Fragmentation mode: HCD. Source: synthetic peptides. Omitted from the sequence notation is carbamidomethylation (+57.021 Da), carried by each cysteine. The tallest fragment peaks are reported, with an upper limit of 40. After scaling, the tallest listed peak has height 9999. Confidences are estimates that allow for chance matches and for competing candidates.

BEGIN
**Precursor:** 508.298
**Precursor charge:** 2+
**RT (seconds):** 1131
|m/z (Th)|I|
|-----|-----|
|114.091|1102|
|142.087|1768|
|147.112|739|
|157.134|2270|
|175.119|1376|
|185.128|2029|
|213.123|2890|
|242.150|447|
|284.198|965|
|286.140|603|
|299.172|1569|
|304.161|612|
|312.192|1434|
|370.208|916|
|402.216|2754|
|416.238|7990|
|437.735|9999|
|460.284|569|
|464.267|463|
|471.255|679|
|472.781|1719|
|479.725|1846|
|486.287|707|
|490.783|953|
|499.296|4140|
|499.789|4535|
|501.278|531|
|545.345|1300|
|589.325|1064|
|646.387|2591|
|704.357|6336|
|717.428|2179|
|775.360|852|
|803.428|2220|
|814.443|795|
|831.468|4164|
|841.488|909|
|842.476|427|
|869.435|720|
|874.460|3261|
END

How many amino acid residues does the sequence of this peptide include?
Number of residues: 9.

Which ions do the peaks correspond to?
157.134: a2 | 175.119: y1 | 185.128: b2 | 299.172: b3 | 304.161: y2 | 370.208: b4 | 416.238: y7++ | 464.267: y8-NH3++ | 471.255: b5 | 472.781: y8++ | 499.296: precursor-H2O++ | 499.789: precursor-NH3++ | 545.345: y4 | 646.387: y5 | 717.428: y6 | 814.443: y7-NH3 | 831.468: y7

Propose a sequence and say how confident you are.
ALNATKLER
Conf.: very high

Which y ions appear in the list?
y1, y2, y4, y5, y6, y7 and y8.

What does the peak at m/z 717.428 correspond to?
What appears at m/z 717.428 is y6, namely the last 6 residues (ATKLER), charge 1+.

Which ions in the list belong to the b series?
b2, b3, b4 and b5.